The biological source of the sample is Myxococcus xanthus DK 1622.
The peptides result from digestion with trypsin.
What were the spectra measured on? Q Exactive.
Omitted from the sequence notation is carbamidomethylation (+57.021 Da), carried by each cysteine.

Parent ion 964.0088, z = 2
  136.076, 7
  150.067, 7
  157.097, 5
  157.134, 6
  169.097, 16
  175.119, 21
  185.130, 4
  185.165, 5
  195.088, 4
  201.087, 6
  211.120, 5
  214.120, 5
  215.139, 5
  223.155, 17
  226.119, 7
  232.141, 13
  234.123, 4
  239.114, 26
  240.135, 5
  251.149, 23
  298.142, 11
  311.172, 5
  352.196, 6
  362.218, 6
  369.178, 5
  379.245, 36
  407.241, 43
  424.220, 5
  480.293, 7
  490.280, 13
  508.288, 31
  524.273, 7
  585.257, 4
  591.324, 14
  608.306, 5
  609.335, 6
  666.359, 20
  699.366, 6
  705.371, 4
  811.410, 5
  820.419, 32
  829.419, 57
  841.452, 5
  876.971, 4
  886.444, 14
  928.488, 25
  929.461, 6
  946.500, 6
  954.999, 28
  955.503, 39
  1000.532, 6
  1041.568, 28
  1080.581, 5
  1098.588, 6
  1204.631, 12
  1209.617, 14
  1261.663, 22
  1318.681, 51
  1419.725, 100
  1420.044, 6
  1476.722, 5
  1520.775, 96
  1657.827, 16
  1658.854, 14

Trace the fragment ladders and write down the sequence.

The precursor's neutral mass is 1926.003 Da, given m/z 964.0088 and charge 2+.

y series, reading in from the C-terminus, initial value water plus a proton (19.018):
y1 175.119: +156.101 = R
y? 829.419: +654.300 = an unresolved gap
y? 928.488: +99.069 = V
y? 1041.568: +113.080 = L/I
y? 1204.631: +163.063 = Y
y? 1318.681: +114.050 = tentatively N, or G + G
y? 1419.725: +101.044 = T
y? 1520.775: +101.050 = T
y? 1657.827: +137.052 = H
The last y ion falls 269.18 short of MH+, which corresponds to a gap that fits L/I + R (order open)

b-ion series, N-terminus onward, starting at 1.007 (a proton):
b? 157.097: +156.090 = a gap that fits R, or G + V (order open)
b? 407.241: +250.144 = a gap that fits H + L/I (order open)
b? 508.288: +101.047 = T
b? 609.335: +101.047 = T
b? 666.359: +57.024 = G
b? 886.444: +220.085 = a gap that fits G + Y (order open)
b? 1098.588: +212.144 = a gap that fits L/I + V (order open)
b? 1261.663: +163.075 = Y

Given the precursor mass, the b ion at 157.097 and the y ion at 1657.827 break bonds that are 113.09 apart: L/I
Given the precursor mass, the b ion at 666.359 and the y ion at 1204.631 break bonds that are 57.03 apart: G
Given the precursor mass, the b ion at 1261.663 and the y ion at 175.119 break bonds that are 491.24 apart: an unresolved gap

So far the sequence reads [156.090 Da]LHTTGGYLVY[491.24 Da]R, with masses in place of the unread parts. L is written for L/I.

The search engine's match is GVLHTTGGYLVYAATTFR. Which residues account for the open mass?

GV weighs 156.090, for the gap of 156.090.
AATTF weighs 491.238, for the gap of 491.24.
Whole peptide: calculated 1926.000 Da, measured 1926.003.

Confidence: firm, 99%
Interpreted peaks: 1419.73 y13, 1520.78 y14, 829.42 y7, 1318.68 y12, 407.24 b4, 955.50 p-NH3(2+), 379.25 a4, 820.42 y15-H2O(2+), 508.29 b5, 1041.57 y9, 955.00 p-H2O(2+), 239.11 internal-HT, 928.49 y8, 251.15 internal-LH, 1261.66 b12, 175.12 y1, 666.36 b7, 223.16 internal-LH-CO, 1657.83 y15, 591.32 b6-H2O, 886.44 b9, 490.28 b5-H2O, 1204.63 y10, 480.29 a5, 136.08 Imm-Y, 352.20 internal-LHT, 609.34 b6, 1098.59 b11, 811.41 y7-H2O, 1080.58 b11-H2O, 157.10 b2, 211.12 internal-HT-CO, 705.37 b8-H2O